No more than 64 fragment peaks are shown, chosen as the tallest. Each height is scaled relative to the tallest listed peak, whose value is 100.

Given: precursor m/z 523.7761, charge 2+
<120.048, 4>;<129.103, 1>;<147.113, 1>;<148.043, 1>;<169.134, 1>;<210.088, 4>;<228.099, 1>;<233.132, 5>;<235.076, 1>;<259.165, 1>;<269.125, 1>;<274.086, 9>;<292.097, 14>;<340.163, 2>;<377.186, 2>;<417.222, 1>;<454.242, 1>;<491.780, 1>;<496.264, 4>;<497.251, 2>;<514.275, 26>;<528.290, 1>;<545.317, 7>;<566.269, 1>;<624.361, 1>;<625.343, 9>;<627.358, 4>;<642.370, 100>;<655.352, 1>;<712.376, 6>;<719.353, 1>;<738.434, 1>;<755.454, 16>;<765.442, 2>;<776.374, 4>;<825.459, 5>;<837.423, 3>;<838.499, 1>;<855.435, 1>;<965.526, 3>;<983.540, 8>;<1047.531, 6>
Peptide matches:
1. GSM[+15.9949]LPGNARK (90%)
Mods: oxidation on M3 | Formula: C42H75N15O14S | Error: +3.6 ppm | Matched intensity: 64% | Cleavages seen: 4 of 9 | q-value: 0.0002 | From protein: Circadian locomoter output cycles protein kaput (CLOCK, O15516) | Location: 58-67 | Stretches of unproven order: G1-M3, G6-R9
Fragment assignments: y1-18 129.10; y1 147.11; b3-64 228.10; internal-SM[+15.9949] 235.08; internal-PGN 269.13; b3-18 274.09; b3 292.10; internal-PGNA 340.16; p-64^2 491.78; internal-PGNAR 496.26; y5-17 528.29; y5 545.32; y6-17 625.34; y6 642.37; y7-17 738.43; y7 755.45

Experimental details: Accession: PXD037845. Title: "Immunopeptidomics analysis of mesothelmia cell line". Biological source: Homo sapiens. Data were acquired on peptides that had not been treated with a protease. Data were collected on Orbitrap Fusion.